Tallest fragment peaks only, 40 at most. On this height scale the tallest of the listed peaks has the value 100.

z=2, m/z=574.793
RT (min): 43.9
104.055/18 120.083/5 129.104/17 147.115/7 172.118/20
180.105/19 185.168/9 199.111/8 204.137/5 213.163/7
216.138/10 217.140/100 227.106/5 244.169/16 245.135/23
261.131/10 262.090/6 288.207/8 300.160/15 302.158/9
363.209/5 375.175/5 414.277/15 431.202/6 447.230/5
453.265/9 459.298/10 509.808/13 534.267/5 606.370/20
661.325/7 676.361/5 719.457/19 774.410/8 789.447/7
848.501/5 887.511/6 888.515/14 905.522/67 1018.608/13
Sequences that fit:
1. M[+15.9949]NLIEEDLR | strong, 90%
Elemental formula: C47H81N13O18S | Explained intensity: 9% | Cleavages seen: 4 of 8 | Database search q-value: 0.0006 | Protein match: GNAT family N-acetyltransferase (BTBSAS_120059, A0A1D2JQN5) | Stretches of unproven order: M1-N2, E5-D7, L8-R9
Annotation:
104.055/18 [M immonium] 120.083/5 [n/a] 129.104/17 [n/a] 147.115/7 [n/a] 172.118/20 [n/a]
180.105/19 [n/a] 185.168/9 [n/a] 199.111/8 [n/a] 204.137/5 [n/a] 213.163/7 [n/a]
216.138/10 [n/a] 217.140/100 [n/a] 227.106/5 [n/a] 244.169/16 [n/a] 245.135/23 [n/a]
261.131/10 [n/a] 262.090/6 [b2+] 288.207/8 [y2+] 300.160/15 [n/a] 302.158/9 [n/a]
363.209/5 [n/a] 375.175/5 [b3+] 414.277/15 [n/a] 431.202/6 [n/a] 447.230/5 [n/a]
453.265/9 [n/a] 459.298/10 [n/a] 509.808/13 [n/a] 534.267/5 [n/a] 606.370/20 [n/a]
661.325/7 [y5+] 676.361/5 [n/a] 719.457/19 [n/a] 774.410/8 [y6+] 789.447/7 [n/a]
848.501/5 [n/a] 887.511/6 [n/a] 888.515/14 [n/a] 905.522/67 [n/a] 1018.608/13 [n/a]
Likely interfering peptide: MLGELFSKPK, charge 2, m/z 575.33; its peaks: y1+ 147.115, y2+ 244.169, b2+ 245.135, b3+ 302.158, b4+ 431.202, y4+ 459.298, y5+ 606.370, y6+ 719.457, y7+ 848.501, y8+ 905.522, y9+ 1018.608

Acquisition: Cleavage enzyme: trypsin. MS instrument: Q Exactive HF-X | fragmentation: HCD.